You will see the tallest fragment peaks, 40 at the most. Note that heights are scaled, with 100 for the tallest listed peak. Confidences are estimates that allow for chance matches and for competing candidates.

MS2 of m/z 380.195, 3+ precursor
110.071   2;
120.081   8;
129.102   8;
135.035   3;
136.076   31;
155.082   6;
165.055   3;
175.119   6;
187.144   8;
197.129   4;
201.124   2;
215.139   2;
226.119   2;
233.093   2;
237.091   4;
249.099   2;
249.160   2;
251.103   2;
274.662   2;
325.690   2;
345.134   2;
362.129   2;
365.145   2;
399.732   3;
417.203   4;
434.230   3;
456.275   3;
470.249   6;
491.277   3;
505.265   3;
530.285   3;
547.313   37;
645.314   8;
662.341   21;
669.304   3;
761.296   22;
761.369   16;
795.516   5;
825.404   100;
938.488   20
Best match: EAIYDICRR 99%
Backbone bonds with an ion: 7 of 8; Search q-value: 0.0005; Neutral mass: 1137.563 Da
Interpreted peaks:
110.071   2 none;
120.081   8 none;
129.102   8 none;
135.035   3 none;
136.076   31 Imm-Y;
155.082   6 none;
165.055   3 none;
175.119   6 y1;
187.144   8 none;
197.129   4 none;
201.124   2 none;
215.139   2 none;
226.119   2 none;
233.093   2 none;
237.091   4 none;
249.099   2 none;
249.160   2 none;
251.103   2 none;
274.662   2 none;
325.690   2 none;
345.134   2 none;
362.129   2 none;
365.145   2 none;
399.732   3 none;
417.203   4 y3-NH3;
434.230   3 y3;
456.275   3 none;
470.249   6 none;
491.277   3 none;
505.265   3 y8²⁺;
530.285   3 y4-NH3;
547.313   37 y4;
645.314   8 y5-NH3;
662.341   21 y5;
669.304   3 none;
761.296   22 none;
761.369   16 none;
795.516   5 none;
825.404   100 y6;
938.488   20 y7

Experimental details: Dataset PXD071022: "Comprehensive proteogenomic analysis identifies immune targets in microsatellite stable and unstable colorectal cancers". The material is from Homo sapiens. The sample: material: primary tumor tissue (colon); clinical group: colorectal adenocarcinoma; extract: HLA class I peptides (W6/32 immunoprecipitation). Data were acquired on peptides that had not been treated with a protease. Recorded on Orbitrap Ascend.